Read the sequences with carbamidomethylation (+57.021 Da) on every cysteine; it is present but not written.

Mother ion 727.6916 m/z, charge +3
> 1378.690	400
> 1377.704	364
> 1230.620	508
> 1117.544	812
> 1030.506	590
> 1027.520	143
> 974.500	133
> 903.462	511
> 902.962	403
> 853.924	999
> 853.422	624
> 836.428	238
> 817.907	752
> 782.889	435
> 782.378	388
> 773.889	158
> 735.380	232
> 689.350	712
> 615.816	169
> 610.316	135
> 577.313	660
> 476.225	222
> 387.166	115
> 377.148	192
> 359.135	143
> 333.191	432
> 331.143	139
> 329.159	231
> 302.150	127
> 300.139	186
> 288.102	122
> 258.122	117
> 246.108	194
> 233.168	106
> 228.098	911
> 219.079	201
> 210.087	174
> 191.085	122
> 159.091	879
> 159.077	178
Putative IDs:
- AASMVSAWFLSGHTGTPFWK | very strong, 99%
Modified residues: none
Bonds covered: 9 of 19
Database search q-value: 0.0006
Measured neutral mass: 2180.053 Da
Peak annotations: int. AS at 159.077, immonium W at 159.091, int. SM-CO at 191.085, int. SM at 219.079, int. AW at 258.122, y_2 at 333.191, y_4 at 577.313, y_11²⁺ at 615.816, y_12²⁺ at 689.350, y_6 at 735.380, y_14²⁺ at 817.907, y_7 at 836.428, y_9 at 1030.506, y_10 at 1117.544, y_11 at 1230.620

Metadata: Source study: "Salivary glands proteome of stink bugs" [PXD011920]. Experimental condition: material: salivary glands (mature females); extract: soluble protein, trypsin digest. Digestion of the proteins employed trypsin. For these measurements the instrument was Q Exactive Plus.